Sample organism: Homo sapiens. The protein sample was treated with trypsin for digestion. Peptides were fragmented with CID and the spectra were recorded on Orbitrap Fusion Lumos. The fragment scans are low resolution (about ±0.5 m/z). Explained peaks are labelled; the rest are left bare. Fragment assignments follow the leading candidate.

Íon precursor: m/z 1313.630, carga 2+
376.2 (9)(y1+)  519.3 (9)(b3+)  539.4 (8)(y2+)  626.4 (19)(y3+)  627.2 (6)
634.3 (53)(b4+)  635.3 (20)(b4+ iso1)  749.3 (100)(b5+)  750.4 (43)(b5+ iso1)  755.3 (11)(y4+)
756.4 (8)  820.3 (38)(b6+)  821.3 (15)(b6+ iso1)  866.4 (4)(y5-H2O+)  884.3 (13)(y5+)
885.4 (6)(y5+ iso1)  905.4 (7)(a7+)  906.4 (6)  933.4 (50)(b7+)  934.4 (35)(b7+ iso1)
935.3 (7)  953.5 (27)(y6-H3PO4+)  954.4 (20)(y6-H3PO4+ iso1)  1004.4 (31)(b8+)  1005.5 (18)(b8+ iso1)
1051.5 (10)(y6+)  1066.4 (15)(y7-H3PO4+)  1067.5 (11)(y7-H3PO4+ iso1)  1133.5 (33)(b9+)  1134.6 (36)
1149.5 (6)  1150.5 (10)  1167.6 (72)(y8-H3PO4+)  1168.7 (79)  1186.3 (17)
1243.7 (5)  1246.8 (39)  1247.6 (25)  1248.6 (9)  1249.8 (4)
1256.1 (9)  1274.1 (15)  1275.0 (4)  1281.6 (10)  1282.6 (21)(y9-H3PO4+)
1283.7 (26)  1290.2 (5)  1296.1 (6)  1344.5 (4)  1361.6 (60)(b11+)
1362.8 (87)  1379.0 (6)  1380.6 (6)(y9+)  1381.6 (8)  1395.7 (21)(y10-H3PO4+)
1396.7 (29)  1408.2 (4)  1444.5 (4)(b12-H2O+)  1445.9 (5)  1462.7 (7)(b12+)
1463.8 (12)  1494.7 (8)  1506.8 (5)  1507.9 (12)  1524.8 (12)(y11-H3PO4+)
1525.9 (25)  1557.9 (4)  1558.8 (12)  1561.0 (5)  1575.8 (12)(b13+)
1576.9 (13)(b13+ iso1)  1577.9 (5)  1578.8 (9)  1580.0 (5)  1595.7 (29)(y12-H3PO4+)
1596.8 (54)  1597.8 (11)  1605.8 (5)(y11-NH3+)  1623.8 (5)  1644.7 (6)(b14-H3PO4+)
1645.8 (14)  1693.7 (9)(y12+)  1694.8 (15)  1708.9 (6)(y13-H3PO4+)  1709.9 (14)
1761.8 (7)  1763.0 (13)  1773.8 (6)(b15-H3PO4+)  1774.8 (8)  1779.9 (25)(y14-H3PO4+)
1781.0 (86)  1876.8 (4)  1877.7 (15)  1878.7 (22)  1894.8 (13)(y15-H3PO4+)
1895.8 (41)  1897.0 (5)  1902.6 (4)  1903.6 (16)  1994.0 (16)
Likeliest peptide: [+229.1629]-AAFDDAIAELDTLS[+79.9663]EESYK[+229.1629], 0.98
PTMs: a TMT 6/10/11-plex tag on the N-terminus, phosphorylation on S14 and a TMT 6/10/11-plex tag on K19 | Formula: C107[13C]8H179N22[15N]2O43P | Monoisotopic mass: 2625.2505 Da | Intensity explained: 50% | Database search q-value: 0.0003 | From protein: 14-3-3 protein epsilon (YWHAE, P62258) | Organism: Homo sapiens | Neutral mass: 2625.245 Da | Stretches of unproven order: A1-F3